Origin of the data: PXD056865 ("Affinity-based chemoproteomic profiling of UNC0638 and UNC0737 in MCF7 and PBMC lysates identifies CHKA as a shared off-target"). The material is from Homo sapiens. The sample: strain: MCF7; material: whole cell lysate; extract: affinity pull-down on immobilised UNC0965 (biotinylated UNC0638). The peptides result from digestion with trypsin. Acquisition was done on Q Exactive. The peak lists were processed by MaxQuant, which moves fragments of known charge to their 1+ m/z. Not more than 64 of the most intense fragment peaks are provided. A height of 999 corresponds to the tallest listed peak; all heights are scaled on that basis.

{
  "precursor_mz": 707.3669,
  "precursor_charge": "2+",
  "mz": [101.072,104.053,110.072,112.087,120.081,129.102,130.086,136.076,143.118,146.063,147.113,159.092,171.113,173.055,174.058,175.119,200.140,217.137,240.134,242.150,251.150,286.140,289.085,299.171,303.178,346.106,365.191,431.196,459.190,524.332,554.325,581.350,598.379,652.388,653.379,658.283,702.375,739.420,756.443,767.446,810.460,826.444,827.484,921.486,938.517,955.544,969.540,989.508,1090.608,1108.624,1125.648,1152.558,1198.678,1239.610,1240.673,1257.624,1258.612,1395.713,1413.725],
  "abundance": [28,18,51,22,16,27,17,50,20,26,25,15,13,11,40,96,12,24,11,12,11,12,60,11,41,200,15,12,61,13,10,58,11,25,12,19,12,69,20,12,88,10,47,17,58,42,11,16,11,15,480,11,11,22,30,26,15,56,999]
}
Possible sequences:
  [Acetyl]-MDGLQASAGPLRR, 99%
PTMs: acetylation on the N-terminus
Formula: C58H100N20O19S
Calculated mass: 1412.7194 Da
Bond coverage: 8 of 12
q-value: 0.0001
Protein: Ribosomal oxygenase 1 (RIOX1, Q9H6W3)
Taxon: Homo sapiens
Annotation: 175.12 (y1), 598.38 (y5), 756.44 (y7), 827.48 (y8), 955.54 (y9), 1125.65 (y11), 1240.67 (y12), 174.06 (b1), 289.09 (b2), 346.11 (b3), 459.19 (b4), 658.28 (b6), 1239.61 (b12), 524.33 (y4-NH3), 581.35 (y5-NH3), 652.39 (y6-NH3), 739.42 (y7-NH3), 810.46 (y8-NH3), 938.52 (y9-NH3), 1108.62 (y11-NH3), 554.33 (y11-H2O^2), 146.06 (a1), 431.20 (a4), 1413.73 (precursor), 143.12 (int GL-CO), 171.11 (int GL), 173.06 (int DG), 242.15 (int LQ), 286.14 (int DGL), 299.17 (int GLQ), 101.07 (immonium Q), 104.05 (immonium M), 112.09 (immonium R-NH3)